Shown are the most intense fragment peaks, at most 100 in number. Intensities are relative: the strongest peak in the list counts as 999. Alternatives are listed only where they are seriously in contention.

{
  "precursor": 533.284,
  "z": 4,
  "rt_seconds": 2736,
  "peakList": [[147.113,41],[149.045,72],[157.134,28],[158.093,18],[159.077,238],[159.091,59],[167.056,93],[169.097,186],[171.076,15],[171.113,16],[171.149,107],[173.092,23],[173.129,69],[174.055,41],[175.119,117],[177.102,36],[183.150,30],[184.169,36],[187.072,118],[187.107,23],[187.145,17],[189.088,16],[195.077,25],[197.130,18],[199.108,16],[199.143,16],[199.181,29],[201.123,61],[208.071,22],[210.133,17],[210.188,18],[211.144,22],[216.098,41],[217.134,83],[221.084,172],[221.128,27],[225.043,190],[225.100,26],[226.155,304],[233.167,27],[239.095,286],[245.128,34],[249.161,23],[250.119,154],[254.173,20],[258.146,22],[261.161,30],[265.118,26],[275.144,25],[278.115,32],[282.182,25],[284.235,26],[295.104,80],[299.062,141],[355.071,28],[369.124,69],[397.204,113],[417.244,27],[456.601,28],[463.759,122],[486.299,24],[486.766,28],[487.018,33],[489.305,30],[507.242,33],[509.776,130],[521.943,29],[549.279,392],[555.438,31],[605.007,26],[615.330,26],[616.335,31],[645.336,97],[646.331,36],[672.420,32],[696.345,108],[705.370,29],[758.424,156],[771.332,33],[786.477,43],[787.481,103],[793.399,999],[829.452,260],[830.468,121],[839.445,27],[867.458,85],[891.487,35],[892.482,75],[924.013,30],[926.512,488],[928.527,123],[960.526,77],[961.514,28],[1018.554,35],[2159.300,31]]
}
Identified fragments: 158.093 is y1-NH3 | 159.077 is a2 | 175.119 is y1 | 187.072 is b2 | 275.144 is y4(2+) | 282.182 is internal PAI | 397.204 is y6(2+) | 486.766 is y16(4+) | 487.018 is y16(4+) iso1 | 509.776 is y8(2+) | 549.279 is y4 | 615.330 is y10-NH3(2+) | 616.335 is y15(3+) | 696.345 is y5 | 793.399 is y6 | 924.013 is y15(2+) | 1018.554 is y8
Putative peptide: GEPAIYRPLDPKPFPNYR
Confidence in the match: 90%
Alternative assignments: -
Mods: none | Monoisotopic mass: 2129.1058 Da | Explained intensity: 32% | Bonds covered: 7 of 17 | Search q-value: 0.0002

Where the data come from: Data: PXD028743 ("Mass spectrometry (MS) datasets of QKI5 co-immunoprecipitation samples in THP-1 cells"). This sample is of Homo sapiens origin. Co-immunoprecipitation of the RNA-binding protein QKI5 from nuclear lysates of THP-1 monocytic leukemia cells, followed by LC-MS/MS, to identify QKI5-interacting proteins. QKI5 pull-downs are compared with an IgG control pull-down. Conditions of this sample: strain: THP-1; material: nuclear lysate; treatment: anti-QKI5 immunoprecipitation. The sample was digested using trypsin. MS/MS on Q Exactive, fragmentation by HCD.